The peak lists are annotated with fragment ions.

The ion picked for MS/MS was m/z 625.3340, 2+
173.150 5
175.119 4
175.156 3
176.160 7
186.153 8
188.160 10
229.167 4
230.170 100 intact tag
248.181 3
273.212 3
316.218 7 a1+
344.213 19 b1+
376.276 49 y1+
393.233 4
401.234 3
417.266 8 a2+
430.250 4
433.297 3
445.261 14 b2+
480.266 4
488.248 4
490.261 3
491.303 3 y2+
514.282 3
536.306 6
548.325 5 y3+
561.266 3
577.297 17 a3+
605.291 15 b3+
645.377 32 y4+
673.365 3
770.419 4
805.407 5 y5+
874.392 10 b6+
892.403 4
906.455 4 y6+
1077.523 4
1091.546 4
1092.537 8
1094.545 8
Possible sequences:
1. (+229.16)-NTC(+57.02)PGDK(+229.16) - 99%
Formula: C46[13C]8H90N12[15N]2O17S
Calculated monoisotopic mass: 1248.6538 Da
Bonds covered: 6 of 6
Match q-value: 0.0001
From protein: Serine hydroxymethyltransferase, cytosolic (Shmt1, P50431)
Protein positions: 381-387
Species: Mus musculus
Order taken from the database: none

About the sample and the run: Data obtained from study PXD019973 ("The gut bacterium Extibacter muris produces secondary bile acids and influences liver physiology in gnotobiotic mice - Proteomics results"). The sample derives from Mus musculus. Digestion enzyme: trypsin. Source instrument: Q Exactive HF.